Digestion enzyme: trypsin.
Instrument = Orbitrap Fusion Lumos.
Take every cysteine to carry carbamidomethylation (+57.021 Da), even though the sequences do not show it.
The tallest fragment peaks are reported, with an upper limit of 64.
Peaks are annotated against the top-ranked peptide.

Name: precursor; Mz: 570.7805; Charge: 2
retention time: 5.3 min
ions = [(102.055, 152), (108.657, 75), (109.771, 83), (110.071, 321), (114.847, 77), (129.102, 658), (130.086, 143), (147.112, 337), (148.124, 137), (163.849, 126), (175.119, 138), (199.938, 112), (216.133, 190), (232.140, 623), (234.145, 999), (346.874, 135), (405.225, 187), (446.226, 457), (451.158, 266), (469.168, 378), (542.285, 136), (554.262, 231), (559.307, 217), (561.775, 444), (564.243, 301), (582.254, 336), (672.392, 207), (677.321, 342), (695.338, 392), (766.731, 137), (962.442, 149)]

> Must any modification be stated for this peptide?
None.

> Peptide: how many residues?
It contains 10 residues.

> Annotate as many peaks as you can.
102.06 (a1) | 110.07 (immonium H) | 129.10 (y1-H2O) | 130.09 (y1-NH3) | 147.11 (y1) | 216.13 (y2-H2O) | 234.15 (y2) | 405.23 (y7(2+)) | 446.23 (y4) | 451.16 (b4-H2O) | 469.17 (b4) | 542.29 (y5-NH3) | 559.31 (y5) | 561.78 (precursor-H2O(2+)) | 564.24 (b5-H2O) | 582.25 (b5) | 672.39 (y6) | 677.32 (b6-H2O) | 695.34 (b6)

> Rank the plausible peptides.
ESDHILPDSK (very strong, 99%)

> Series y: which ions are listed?
y1, y2, y4, y5, y6 and y7.